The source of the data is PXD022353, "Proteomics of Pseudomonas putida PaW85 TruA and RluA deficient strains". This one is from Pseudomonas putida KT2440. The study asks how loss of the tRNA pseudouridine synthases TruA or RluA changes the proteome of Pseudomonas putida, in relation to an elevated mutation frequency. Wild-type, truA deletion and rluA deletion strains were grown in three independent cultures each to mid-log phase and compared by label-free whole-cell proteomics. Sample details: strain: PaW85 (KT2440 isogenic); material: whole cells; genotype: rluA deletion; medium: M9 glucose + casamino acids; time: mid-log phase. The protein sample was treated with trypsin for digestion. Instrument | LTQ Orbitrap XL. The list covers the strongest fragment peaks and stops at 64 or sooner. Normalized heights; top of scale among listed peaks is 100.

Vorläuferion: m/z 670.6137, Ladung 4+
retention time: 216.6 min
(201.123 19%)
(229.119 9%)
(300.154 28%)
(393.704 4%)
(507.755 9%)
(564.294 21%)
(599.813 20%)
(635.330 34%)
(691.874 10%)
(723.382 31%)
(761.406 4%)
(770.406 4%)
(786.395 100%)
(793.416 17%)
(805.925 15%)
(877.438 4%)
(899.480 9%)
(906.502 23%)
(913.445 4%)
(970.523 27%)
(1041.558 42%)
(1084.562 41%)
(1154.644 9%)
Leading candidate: VALDIPAEHDILTHLAALPAEEAAAK (0.60)
Assigned peaks:
(201.123 19%) = y2-NH3
(229.119 9%) = internal-LD
(300.154 28%) = internal-ALD
(393.704 4%) = y8^2+
(507.755 9%) = n/a
(564.294 21%) = n/a
(599.813 20%) = y23^4+
(635.330 34%) = n/a
(691.874 10%) = n/a
(723.382 31%) = y21^3+
(761.406 4%) = n/a
(770.406 4%) = n/a
(786.395 100%) = y8
(793.416 17%) = n/a
(805.925 15%) = n/a
(877.438 4%) = n/a
(899.480 9%) = y9
(906.502 23%) = n/a
(913.445 4%) = n/a
(970.523 27%) = y10
(1041.558 42%) = y11
(1084.562 41%) = y21^2+
(1154.644 9%) = y12